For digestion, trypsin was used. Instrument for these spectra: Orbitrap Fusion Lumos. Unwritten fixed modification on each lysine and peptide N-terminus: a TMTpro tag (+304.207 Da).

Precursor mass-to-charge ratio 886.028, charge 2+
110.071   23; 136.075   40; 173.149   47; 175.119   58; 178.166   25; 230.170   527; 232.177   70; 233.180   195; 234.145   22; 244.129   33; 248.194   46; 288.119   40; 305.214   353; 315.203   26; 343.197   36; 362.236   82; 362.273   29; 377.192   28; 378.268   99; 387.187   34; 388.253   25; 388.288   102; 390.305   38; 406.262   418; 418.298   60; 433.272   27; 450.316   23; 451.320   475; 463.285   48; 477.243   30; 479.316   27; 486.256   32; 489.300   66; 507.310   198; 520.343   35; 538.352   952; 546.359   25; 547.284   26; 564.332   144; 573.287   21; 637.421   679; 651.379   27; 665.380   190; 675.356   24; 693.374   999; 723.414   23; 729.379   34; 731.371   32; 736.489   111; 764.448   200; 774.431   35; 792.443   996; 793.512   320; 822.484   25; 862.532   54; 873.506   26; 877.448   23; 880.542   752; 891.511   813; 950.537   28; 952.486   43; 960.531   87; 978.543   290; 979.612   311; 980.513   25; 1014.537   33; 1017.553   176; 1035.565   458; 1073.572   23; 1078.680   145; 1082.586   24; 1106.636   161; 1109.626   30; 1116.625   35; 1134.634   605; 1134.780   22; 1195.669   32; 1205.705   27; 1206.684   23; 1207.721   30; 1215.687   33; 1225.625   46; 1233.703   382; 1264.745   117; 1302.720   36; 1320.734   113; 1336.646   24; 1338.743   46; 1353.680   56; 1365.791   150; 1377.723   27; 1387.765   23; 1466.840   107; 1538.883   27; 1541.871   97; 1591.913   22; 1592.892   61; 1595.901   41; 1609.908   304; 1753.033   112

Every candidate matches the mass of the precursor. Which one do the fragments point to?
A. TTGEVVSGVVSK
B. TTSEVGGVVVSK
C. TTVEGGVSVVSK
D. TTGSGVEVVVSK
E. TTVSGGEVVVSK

TTGEVVSGVVSK, choice A.

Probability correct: 0.99
Assigned peaks:
ion	m/z
y1	451.320
y2	538.352
y3	637.421
y4	736.489
y5	793.512
y6	880.542
y7	979.612
y8	1078.680
y9	1207.721
y10	1264.745
y11	1365.791
b1	406.262
b2	507.310
b3	564.332
b4	693.374
b5	792.443
b6	891.511
b7	978.543
b8	1035.565
b9	1134.634
b10	1233.703
b11	1320.734
y2-18	520.343
y6-18	862.532
b2-18	489.300
b5-18	774.431
b6-18	873.506
b7-18	960.531
b8-18	1017.553
b9-18	1116.625
b10-18	1215.687
b11-18	1302.720
a1	378.268
a2	479.316
a4	665.380
a5	764.448
a9	1106.636
a10	1205.705
int(VSG)	244.129
int(TGE)	288.119
int(VVSG)	343.197
int(TGEV)	387.187
cleaved tag	305.214